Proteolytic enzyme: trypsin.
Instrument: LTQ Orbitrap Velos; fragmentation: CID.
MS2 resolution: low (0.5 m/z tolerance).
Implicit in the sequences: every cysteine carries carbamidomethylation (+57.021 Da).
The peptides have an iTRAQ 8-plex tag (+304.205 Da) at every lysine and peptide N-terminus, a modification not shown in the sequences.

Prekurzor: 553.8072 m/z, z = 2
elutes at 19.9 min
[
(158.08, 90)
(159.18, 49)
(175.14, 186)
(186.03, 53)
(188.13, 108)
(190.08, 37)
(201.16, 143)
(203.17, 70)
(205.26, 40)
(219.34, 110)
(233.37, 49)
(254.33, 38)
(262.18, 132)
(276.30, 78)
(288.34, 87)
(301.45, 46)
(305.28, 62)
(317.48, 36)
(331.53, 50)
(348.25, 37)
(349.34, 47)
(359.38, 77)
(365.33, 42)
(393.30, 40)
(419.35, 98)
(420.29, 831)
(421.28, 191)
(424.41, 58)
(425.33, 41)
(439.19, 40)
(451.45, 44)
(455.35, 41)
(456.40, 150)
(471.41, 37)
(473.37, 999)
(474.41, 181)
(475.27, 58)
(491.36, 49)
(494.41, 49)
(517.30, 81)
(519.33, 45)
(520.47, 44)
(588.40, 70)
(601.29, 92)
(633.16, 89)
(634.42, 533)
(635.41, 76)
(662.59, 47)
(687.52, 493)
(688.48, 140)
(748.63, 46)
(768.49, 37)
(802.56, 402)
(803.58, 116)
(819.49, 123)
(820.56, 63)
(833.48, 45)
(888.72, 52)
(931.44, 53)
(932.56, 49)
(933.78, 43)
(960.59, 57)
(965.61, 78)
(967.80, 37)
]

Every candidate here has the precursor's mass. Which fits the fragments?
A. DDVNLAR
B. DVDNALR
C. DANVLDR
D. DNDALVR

Select B (DVDNALR). Matching b and y ions: 8 for A, 12 for B, 5 for C and 5 for D.

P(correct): 0.99
Assigned peaks:
m/z 158.08: y1-17
m/z 175.14: y1
m/z 288.34: y2
m/z 359.38: y3
m/z 420.29: b1
m/z 421.28: b1 isotope
m/z 455.35: y4-18
m/z 456.40: y4-17
m/z 473.37: y4
m/z 474.41: y4 isotope
m/z 491.36: a2
m/z 519.33: b2
m/z 588.40: y5
m/z 634.42: b3
m/z 635.41: b3 isotope
m/z 687.52: y6
m/z 688.48: y6 isotope
m/z 802.56: b5-17
m/z 803.58: b5-17 isotope
m/z 819.49: b5
m/z 820.56: b5 isotope
m/z 932.56: b6